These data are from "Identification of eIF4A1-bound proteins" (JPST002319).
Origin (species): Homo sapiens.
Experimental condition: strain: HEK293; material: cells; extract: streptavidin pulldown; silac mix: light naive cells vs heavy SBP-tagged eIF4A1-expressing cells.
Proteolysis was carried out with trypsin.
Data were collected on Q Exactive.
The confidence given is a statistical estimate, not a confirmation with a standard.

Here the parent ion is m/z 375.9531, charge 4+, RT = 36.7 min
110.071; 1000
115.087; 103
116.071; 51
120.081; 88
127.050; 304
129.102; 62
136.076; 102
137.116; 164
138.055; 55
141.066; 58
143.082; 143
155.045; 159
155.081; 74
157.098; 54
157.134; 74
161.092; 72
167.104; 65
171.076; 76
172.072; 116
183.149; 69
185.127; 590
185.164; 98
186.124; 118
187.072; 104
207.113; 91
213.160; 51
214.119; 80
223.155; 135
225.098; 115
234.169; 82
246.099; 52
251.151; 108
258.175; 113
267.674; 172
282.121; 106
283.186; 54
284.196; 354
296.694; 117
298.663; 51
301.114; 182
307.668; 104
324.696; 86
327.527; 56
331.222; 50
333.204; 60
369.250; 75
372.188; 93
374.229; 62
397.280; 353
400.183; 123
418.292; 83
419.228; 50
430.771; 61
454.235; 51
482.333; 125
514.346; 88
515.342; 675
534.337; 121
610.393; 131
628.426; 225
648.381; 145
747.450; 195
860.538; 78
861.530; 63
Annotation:
185.13  y_1 +R[+10.0083]
284.20  y_2 +V
397.28  y_3 +L
534.34  y_4 +H
267.67  y_4²⁺
648.38  y_5 +N
324.70  y_5²⁺
747.45  y_6 +V
374.23  y_6²⁺
860.54  y_7 +I
430.77  y_7²⁺
333.20  y_8³⁺ +H
172.07  b_2 +GN
155.05  b_2-NH3
185.16  int. IV-CO
186.12  int. VN-CO
213.16  int. IV
214.12  int. VN
223.16  int. HI-CO
225.10  int. SH
251.15  int. HI
282.12  int. GSH
110.07  Imm-H
Ranking: {"GNTSGSHIVNHLVR[+10.0083]": "near certain"}
Mods: a heavy SILAC label on R14 | Molecular formula: C56[13C]6H103N19[15N]4O20 | Calculated monoisotopic mass: 1499.7832 Da | Error: +0.0 ppm | Share of listed intensity explained: 49% | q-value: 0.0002 | Source protein: Regulator of nonsense transcripts 1 (UPF1, Q92900) | Precursor neutral mass: 1499.783 Da